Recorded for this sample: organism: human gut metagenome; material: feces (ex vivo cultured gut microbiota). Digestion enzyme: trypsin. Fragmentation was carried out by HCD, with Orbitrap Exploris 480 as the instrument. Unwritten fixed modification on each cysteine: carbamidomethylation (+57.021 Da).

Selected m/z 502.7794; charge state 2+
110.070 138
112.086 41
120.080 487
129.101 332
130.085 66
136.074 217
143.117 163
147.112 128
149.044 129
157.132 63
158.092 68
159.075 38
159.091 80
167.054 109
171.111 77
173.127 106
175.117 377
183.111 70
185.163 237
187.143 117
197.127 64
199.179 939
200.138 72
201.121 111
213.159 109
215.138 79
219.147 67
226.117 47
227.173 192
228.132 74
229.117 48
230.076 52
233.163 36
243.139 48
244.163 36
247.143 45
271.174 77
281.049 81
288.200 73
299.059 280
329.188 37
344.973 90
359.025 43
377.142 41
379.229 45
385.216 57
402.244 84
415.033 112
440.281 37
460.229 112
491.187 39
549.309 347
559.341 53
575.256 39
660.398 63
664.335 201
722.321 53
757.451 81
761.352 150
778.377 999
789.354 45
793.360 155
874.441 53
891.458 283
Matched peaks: 175.117 y1 +R; 288.200 y2 +L; 402.244 y3 +N; 549.309 y4 +F; 664.335 y5 +D; 778.377 y6 +N; 891.458 y7 +L; 227.173 b2 +LL; 158.092 y1-NH3; 271.174 y2-NH3; 385.216 y3-NH3; 761.352 y6-NH3; 874.441 y7-NH3; 199.179 a2; 200.138 LN-CO internal; 228.132 LN internal; 230.076 ND internal; 377.142 NDF internal; 491.187 NDFN internal; 112.086 imm. R-NH3; 120.080 imm. F
Leading candidate: LLNDFNLR
Match probability: 99%
Mods: none; Formula: C45H73N13O13; Intensity explained: 54%; Bond coverage: 7 of 7; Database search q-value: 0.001; Order not shown by the fragments: none